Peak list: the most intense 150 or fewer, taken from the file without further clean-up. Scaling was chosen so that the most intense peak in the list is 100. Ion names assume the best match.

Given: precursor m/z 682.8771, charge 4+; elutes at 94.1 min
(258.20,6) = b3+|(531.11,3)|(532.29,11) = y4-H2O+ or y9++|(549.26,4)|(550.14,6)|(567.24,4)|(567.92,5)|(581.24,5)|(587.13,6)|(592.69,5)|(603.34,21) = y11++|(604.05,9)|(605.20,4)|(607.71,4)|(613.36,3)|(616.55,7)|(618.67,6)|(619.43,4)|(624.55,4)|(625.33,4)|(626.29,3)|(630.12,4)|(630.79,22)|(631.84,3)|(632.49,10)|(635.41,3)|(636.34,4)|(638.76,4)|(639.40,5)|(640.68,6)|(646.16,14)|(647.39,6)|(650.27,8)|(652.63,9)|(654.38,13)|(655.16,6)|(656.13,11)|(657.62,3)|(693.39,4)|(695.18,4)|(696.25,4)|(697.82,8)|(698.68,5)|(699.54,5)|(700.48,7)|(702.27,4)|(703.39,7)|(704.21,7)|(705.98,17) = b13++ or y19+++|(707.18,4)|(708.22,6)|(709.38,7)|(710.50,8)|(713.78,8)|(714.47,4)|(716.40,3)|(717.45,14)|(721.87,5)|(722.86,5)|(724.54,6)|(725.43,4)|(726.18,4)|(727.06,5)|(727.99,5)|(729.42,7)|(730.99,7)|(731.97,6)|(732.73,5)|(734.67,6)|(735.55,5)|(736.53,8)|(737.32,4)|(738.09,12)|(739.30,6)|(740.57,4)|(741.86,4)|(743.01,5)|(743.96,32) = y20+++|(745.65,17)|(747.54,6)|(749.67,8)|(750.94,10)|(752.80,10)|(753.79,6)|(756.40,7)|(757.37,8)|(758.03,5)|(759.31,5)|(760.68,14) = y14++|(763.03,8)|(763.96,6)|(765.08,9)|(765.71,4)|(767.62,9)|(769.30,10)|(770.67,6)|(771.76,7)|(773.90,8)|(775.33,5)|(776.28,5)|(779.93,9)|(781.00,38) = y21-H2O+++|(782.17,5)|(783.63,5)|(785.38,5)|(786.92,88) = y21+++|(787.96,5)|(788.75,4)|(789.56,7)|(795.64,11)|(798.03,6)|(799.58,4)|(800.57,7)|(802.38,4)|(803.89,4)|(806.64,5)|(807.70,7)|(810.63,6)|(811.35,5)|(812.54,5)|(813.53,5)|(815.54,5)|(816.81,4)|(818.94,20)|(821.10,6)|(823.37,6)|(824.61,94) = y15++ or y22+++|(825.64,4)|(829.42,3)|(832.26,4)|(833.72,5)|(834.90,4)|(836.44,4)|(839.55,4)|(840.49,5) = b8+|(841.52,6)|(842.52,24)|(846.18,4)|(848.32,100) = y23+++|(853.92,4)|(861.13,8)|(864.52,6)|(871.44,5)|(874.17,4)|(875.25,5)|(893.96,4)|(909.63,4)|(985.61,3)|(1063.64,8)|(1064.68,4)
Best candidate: DAALENLIIQKNSLAAPSESLKQFK (0.99)
Modifications: none
Intensity explained: 33%
Bond coverage: 7 of 24
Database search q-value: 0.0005
Taxon: Schizosaccharomyces pombe
Residues the ladder does not order: D1-A2, N6-I8, I9-K11, N12-L14, A15-K25

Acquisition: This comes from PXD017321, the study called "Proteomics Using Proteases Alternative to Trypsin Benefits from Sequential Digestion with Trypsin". Sample species: Schizosaccharomyces pombe OY26. These are CID spectra acquired on LTQ Orbitrap Elite. Low-resolution MS/MS; allow 0.5 m/z on fragment masses.